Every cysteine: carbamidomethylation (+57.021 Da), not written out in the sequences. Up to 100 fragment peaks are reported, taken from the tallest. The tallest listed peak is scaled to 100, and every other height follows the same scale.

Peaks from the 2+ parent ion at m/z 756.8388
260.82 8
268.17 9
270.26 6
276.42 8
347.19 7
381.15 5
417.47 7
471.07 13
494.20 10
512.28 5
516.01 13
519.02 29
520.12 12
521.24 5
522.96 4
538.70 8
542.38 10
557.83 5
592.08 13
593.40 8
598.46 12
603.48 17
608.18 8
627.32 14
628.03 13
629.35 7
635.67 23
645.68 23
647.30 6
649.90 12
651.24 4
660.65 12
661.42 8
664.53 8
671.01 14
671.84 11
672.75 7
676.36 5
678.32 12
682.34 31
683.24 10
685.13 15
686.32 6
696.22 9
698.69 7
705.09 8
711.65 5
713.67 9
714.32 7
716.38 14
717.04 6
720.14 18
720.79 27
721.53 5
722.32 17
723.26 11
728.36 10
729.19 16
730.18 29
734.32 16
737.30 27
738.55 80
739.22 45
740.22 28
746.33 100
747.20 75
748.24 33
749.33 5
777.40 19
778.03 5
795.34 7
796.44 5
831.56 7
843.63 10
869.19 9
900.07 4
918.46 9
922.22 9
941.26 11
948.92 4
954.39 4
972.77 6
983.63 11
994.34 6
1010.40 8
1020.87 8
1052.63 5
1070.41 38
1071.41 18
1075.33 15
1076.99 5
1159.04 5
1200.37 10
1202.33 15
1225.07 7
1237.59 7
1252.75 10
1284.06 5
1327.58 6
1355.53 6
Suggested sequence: ELAESDSVYDQEK 99%
Modified residues: none | Molecular formula: C63H97N15O28 | Calculated mass: 1511.6627 Da | Precursor mass error: +0.2 ppm | Matched intensity: 16% | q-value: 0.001 | Observed mass: 1511.663 Da | Stretches of unproven order: E1-L2, A3-E4, D6-V8, D10-Q11, E12-K13
Ion assignments: b(5)-H2O 512.28 | y(4) 519.02 | y(4) isotope 520.12 | b(6)-H2O 627.32 | y(11)++ 635.67 | y(5) 682.34 | y(5) isotope 683.24 | b(7)-H2O 714.32 | b(8) 831.56 | y(8) 983.63 | b(9) 994.34 | y(9) 1070.41 | y(9) isotope 1071.41 | b(11) 1237.59

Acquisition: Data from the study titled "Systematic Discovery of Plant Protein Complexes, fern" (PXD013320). Taxon: Ceratopteris richardii. Conditions of this sample: run type: fraction series; material: frond extract; extract: native extract, size exclusion chromatography. Protease for the digest: trypsin. Data acquired on Orbitrap Fusion. Fragment tolerance: 0.5 m/z.